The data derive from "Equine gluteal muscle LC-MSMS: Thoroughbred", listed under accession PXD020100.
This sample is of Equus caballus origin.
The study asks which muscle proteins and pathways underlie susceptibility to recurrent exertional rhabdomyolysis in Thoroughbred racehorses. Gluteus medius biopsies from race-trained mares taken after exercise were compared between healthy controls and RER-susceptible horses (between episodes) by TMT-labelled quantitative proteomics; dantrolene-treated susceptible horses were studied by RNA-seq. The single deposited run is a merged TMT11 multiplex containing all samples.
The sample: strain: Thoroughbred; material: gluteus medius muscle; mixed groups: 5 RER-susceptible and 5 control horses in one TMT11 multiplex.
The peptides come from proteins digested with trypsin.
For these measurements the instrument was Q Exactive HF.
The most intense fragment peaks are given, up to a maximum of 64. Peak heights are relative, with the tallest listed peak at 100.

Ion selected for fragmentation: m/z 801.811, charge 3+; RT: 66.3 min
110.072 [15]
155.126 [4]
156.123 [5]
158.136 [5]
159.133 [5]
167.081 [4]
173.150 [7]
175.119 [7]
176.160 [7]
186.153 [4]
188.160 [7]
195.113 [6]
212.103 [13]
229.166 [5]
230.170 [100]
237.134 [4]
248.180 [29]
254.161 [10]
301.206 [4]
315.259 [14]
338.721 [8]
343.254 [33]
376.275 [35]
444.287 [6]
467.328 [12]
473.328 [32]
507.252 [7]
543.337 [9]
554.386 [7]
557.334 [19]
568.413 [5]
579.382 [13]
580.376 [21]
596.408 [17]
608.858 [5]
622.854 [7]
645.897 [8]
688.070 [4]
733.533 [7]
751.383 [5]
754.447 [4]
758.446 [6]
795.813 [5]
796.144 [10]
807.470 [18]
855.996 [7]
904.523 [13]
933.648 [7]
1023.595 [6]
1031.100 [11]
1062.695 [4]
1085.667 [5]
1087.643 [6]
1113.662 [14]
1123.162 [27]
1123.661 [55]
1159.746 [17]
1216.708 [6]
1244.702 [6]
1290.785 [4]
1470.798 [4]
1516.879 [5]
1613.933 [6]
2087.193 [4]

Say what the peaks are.
376.275 y1, 733.533 y2, 933.648 y4, 467.328 y4++, 1062.695 y5, 1159.746 y6, 580.376 y6++, 1290.785 y7, 645.897 y7++, 1516.879 y9, 1613.933 y10, 807.470 y10++, 855.996 y11++, 904.523 y12++, 1031.100 y14++, 343.254 b1, 596.408 b3, 444.287 b6++, 1113.662 b8, 557.334 b8++, 1244.702 b9, 622.854 b9++, 1470.798 b11, 579.382 b3-NH3, 338.721 b4-NH3++, 315.259 a1, 568.413 a3, 1085.667 a8, 1216.708 a9, 795.813 precursor-H2O+++, 796.144 precursor-NH3+++, 195.113 int. PP, 254.161 int. PR, 230.170 tag ion

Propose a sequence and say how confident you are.
* [TMT6plex]-LPRPPPPEMPESLK[TMT6plex]K[TMT6plex] [firm]

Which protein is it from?
Solute carrier family 25 member 3 (SLC25A3, F7D0U2), residues 386 to 400; number of other genes with the same peptide: 1.